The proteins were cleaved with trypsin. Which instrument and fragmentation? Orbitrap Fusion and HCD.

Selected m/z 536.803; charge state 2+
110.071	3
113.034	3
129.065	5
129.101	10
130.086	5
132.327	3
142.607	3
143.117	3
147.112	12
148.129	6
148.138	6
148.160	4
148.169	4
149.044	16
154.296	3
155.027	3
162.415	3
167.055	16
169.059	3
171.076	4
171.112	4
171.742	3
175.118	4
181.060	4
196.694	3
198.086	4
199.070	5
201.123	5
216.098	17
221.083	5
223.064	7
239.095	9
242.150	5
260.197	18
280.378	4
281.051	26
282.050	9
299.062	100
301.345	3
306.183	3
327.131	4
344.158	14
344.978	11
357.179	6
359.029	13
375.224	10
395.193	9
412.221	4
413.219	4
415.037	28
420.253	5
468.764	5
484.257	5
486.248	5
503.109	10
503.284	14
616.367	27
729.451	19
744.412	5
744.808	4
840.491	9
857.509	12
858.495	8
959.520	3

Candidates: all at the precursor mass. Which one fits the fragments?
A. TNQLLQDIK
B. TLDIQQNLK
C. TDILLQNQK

Answer: A
b and y ions matched in the spectrum: 9 for A, 2 for B and 1 for C.

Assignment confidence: very high
Assigned peaks:
129.101 → y1-18
130.086 → y1-17
147.112 → y1
198.086 → b2-18
199.070 → b2-17
216.098 → b2
260.197 → y2
327.131 → b3-17
344.158 → b3
357.179 → internal-LQD
375.224 → y3
420.253 → y7-18^2+
503.284 → y4
616.367 → y5
729.451 → y6
857.509 → y7